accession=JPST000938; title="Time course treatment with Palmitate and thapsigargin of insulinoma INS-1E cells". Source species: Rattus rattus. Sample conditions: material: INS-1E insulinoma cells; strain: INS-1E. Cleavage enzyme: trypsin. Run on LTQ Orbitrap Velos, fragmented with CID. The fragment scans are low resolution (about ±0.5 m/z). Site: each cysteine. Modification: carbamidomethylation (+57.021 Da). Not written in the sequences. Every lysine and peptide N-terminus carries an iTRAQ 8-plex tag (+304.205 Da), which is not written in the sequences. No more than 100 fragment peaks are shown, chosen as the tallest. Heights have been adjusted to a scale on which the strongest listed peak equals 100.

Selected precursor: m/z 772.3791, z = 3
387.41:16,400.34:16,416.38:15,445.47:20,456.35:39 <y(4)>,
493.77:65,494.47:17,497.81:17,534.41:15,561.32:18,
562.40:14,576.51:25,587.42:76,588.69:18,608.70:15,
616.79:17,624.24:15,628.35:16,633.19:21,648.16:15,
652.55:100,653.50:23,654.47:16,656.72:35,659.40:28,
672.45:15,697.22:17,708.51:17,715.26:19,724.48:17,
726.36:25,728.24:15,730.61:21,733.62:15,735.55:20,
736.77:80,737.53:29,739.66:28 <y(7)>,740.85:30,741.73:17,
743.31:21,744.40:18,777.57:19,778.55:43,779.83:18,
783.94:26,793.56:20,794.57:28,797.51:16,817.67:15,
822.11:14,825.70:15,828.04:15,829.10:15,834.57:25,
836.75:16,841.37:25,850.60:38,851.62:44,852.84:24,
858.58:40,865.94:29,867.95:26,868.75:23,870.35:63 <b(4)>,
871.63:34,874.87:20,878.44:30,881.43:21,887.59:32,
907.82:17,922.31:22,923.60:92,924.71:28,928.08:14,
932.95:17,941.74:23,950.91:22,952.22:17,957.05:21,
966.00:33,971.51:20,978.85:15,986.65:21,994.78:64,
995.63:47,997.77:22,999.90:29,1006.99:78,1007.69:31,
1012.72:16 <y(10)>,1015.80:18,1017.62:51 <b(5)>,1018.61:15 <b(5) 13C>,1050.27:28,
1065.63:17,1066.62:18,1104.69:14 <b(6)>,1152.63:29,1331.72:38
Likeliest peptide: CEEFFSQAADSPSVPALR
Confidence in the match: fairly high, 90%
Formula: C94[13C]7H155N26[15N]O33S | Mass error: -2.2 ppm | Cleavages seen: 6 of 17 | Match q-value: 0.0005 | Order not shown by the fragments: C1-F4, Q7-A8, A9-S11, P12-V14, P15-R18